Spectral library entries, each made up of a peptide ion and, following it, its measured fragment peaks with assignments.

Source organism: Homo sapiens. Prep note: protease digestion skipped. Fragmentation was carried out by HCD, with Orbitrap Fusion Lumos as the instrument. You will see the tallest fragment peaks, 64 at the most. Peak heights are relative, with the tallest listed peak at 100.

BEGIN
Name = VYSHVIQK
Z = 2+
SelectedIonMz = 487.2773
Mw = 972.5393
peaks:
110.071 : 17 immonium H
120.081 : 8
127.086 : 6
129.102 : 81 y1-H2O+
130.086 : 21 y1-NH3+
136.076 : 63 immonium Y
143.118 : 10
147.113 : 28 y1+
159.113 : 8
166.053 : 17
166.086 : 6
171.077 : 8
171.113 : 6
185.165 : 6
209.140 : 8 int HV-CO
225.098 : 18 int SH
226.119 : 8
235.144 : 85 a2+
237.134 : 6 int HV
240.134 : 13
242.150 : 6 int IQ
257.160 : 12 y2-H2O+
258.145 : 17 y2-NH3+
263.139 : 24 b2+
275.171 : 11 y2+
312.696 : 14 y5++
324.167 : 29 int SHV
356.211 : 33 y6++
388.161 : 10 int YSH
388.255 : 24 y3+
391.239 : 6
399.272 : 7
405.235 : 17
428.718 : 10
433.247 : 8
437.235 : 18
437.251 : 11 int SHVI
437.743 : 37 y7++
441.762 : 13
453.913 : 6
459.231 : 14
465.247 : 14
473.760 : 35
478.273 : 16 parent-H2O++
478.750 : 10
556.312 : 11
558.305 : 10 a5+
565.310 : 14
586.299 : 28 b5+
600.314 : 14
616.324 : 7
624.384 : 22 y5+
689.379 : 13
694.391 : 6 y6-NH3+
699.382 : 20 b6+
711.415 : 100 y6+
717.374 : 8
728.377 : 9
745.366 : 7
802.413 : 6
818.421 : 15
827.439 : 7 b7+
846.417 : 6
874.480 : 45 y7+
END
Confidence in the match: firm, 99%

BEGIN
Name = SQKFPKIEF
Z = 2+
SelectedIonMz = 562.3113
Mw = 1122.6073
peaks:
120.081 : 16 immonium F
129.102 : 61
166.086 : 26 y1+
181.061 : 21
188.103 : 4 a2+
198.088 : 4 b2-H2O+
199.072 : 10 b2-NH3+
215.139 : 7 int IE-CO
216.098 : 61 b2+
226.155 : 32 int PK
231.113 : 9
231.149 : 5
240.134 : 11
243.134 : 16 int IE
245.129 : 3 int FP
276.171 : 3 int KF
277.118 : 56 y2-H2O+
291.145 : 3
295.129 : 7 y2+
321.228 : 5
327.166 : 8 b3-NH3+
339.239 : 15 int PKI
344.193 : 13 b3+
373.224 : 17 int KFP
399.224 : 4
401.253 : 5
406.244 : 6 b7-H2O++
408.213 : 4 y3+
414.224 : 4
415.250 : 7 b7++
446.253 : 4 y7-NH3++
453.248 : 6
454.766 : 18 y7++
463.267 : 4 a4+
465.774 : 5
468.280 : 15 int PKIE
473.251 : 12 b4-H2O+
479.772 : 15 b8++
486.309 : 20 int FPKI
488.778 : 7
491.262 : 52 b4+
501.319 : 5 int KFPK
509.791 : 6 y8-H2O++
510.286 : 8 y8-NH3++
535.788 : 8
536.311 : 12 y4+
553.800 : 5 parent-NH3++
588.314 : 4 b5+
596.392 : 7
614.403 : 12
615.352 : 25 y5-H2O+
633.361 : 100 y5+
716.408 : 6 b6+
725.438 : 4
743.446 : 19
762.416 : 4 y6-H2O+
780.430 : 66 y6+
801.500 : 6 a7+
811.483 : 10 b7-H2O+
827.440 : 3
829.494 : 23 b7+
890.513 : 4 y7-H2O+
908.525 : 71 y7+
958.537 : 11 b8+
END
Confidence in the match: firm, 99%

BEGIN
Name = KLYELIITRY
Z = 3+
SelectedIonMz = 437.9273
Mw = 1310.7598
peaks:
120.081 : 30
123.117 : 12
126.091 : 4
129.102 : 17
133.065 : 7
136.076 : 16 immonium Y
143.094 : 10
166.086 : 4
178.220 : 5
182.081 : 4 y1+
184.133 : 4
193.138 : 6
197.165 : 11
199.180 : 6
202.107 : 13
216.123 : 7
233.164 : 6
241.129 : 6
249.159 : 5
250.154 : 4
265.159 : 7
276.167 : 7
277.153 : 4
284.185 : 5
284.683 : 5
293.113 : 6
321.155 : 5 y2-NH3+
321.614 : 5
322.175 : 4
326.622 : 5
327.275 : 4
334.728 : 5
338.181 : 5 y2+
339.877 : 7
346.149 : 4
353.894 : 6
356.888 : 8
357.888 : 21
365.893 : 6
370.904 : 4
371.240 : 5 int ITR
371.903 : 16
384.642 : 4
384.735 : 4
387.238 : 4 b3-H2O+
389.251 : 19
405.249 : 5 b3+
406.198 : 13 int LYE
410.240 : 6
419.977 : 13
421.956 : 25
439.967 : 38
485.287 : 5
516.281 : 5 b4-H2O+
519.282 : 4 int LYEL
534.292 : 18 b4+
552.314 : 100 y4+
588.345 : 8
619.382 : 16 a5+
629.369 : 8 b5-H2O+
647.376 : 38 b5+
665.398 : 21 y5+
732.466 : 4 a6+
760.458 : 7 b6+
END
Confidence in the match: firm, 99%

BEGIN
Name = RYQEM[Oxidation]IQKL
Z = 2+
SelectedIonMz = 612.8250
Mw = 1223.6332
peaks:
110.071 : 11
116.071 : 14
120.081 : 17
127.087 : 13
129.102 : 100
136.062 : 10
136.076 : 12 immonium Y
152.057 : 12
155.081 : 18
167.118 : 12
171.076 : 16
173.092 : 12
178.218 : 20
187.072 : 12
187.108 : 17
219.080 : 11
226.118 : 13
239.150 : 15
240.134 : 31
242.150 : 10
244.129 : 11
260.197 : 39 y2+
336.257 : 28
342.208 : 11
354.177 : 11
355.070 : 16
356.072 : 18
357.068 : 25
362.657 : 27 b5++
368.229 : 9
396.224 : 15
448.229 : 13 b3+
472.233 : 12
504.584 : 19
505.251 : 11
524.278 : 11
526.265 : 10 y8-NH3++
536.936 : 10
537.273 : 18
537.602 : 12
556.281 : 30
572.312 : 22
577.274 : 19 b4+
580.825 : 58 parent-CH4SO++
604.312 : 22 parent-NH3++
659.320 : 10
660.308 : 10 b5-CH4SO+
676.839 : 12
707.845 : 15
708.346 : 22
710.837 : 13
724.308 : 47 b5+
745.403 : 11
756.372 : 26
773.392 : 26 b6-CH4SO+
804.901 : 9
805.401 : 17
809.397 : 27 a6+
817.386 : 16
837.390 : 49 b6+
873.453 : 15
901.454 : 53 b7-CH4SO+
937.449 : 10 a7+
965.451 : 77 b7+
END
Confidence in the match: firm, 99%

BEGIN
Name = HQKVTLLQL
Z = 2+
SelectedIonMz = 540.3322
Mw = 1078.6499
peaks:
110.071 : 57 immonium H
120.081 : 40
123.117 : 12
129.102 : 43
132.102 : 20 y1+
136.076 : 58
165.054 : 12
166.086 : 22
182.081 : 26
187.144 : 23
197.128 : 20
199.181 : 31
200.139 : 16
215.139 : 21
216.123 : 35
227.175 : 22
242.150 : 100 y2-H2O+
243.134 : 73 y2-NH3+
249.123 : 12
249.160 : 12
260.160 : 46 y2+
266.125 : 34 b2+
313.122 : 52
340.216 : 23
340.650 : 12
344.183 : 16
345.208 : 22 b6-H2O++
354.215 : 12 b6++
375.169 : 18
396.758 : 66
400.724 : 13
401.750 : 13 b7-H2O++
410.757 : 17 b7++
418.236 : 26
419.269 : 39
422.761 : 15
432.260 : 13
437.214 : 14
452.274 : 21
460.787 : 31
465.780 : 13 b8-H2O++
466.271 : 13 b8-NH3++
474.785 : 34 b8++
475.281 : 30 b4-H2O+
483.790 : 12
493.289 : 12 b4+
496.759 : 34
508.785 : 34
522.268 : 12
531.820 : 33 parent-NH3++
536.283 : 18
576.329 : 14 b5-H2O+
594.335 : 16 b5+
687.359 : 18
689.406 : 31 b6-H2O+
705.369 : 22
707.420 : 46 b6+
800.443 : 14
802.492 : 11 b7-H2O+
818.456 : 23
820.504 : 95 b7+
835.481 : 13
852.457 : 30
942.599 : 12 y8+
END
Confidence in the match: firm, 99%

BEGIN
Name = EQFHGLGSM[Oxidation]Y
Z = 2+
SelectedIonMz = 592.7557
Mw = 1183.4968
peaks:
110.071 : 18 immonium H
120.081 : 28 immonium F
129.066 : 17
129.102 : 53
136.076 : 93 immonium Y
153.066 : 15
165.055 : 32
171.076 : 20
182.081 : 68 y1+
226.155 : 17
235.075 : 14 int SM[Oxidation]
240.098 : 30 b2-H2O+
258.109 : 25 b2+
265.118 : 23 y2-CH4SO+
283.111 : 11
329.117 : 33 y2+
333.671 : 28
334.140 : 17
355.070 : 16
358.672 : 18
385.717 : 11
386.219 : 14
410.691 : 21
419.696 : 21 b8-H2O++
430.230 : 13
432.205 : 12
456.221 : 19
461.215 : 13
496.230 : 19
503.768 : 15
524.224 : 22 b4-H2O+
531.240 : 48
540.245 : 31
542.237 : 12 b4+
542.746 : 25
543.291 : 12
549.251 : 59
551.752 : 82
559.808 : 16
560.311 : 100
560.758 : 28 parent-CH4SO++
579.280 : 19 y6-CH4SO+
581.245 : 34 b5-H2O+
585.263 : 12
599.256 : 20 b5+
666.333 : 15
684.339 : 24
694.332 : 41 b6-H2O+
708.860 : 12
712.342 : 30 b6+
716.336 : 16 y7-CH4SO+
751.353 : 55 b7-H2O+
769.363 : 30 b7+
786.391 : 11
820.374 : 82
838.384 : 91 b8-H2O+
856.395 : 41 b8+
863.402 : 16 y8-CH4SO+
921.424 : 16
927.401 : 19 y8+
939.431 : 19 b9-CH4SO+
967.408 : 16
985.419 : 34 b9-H2O+
1003.432 : 22 b9+
END
Confidence in the match: firm, 99%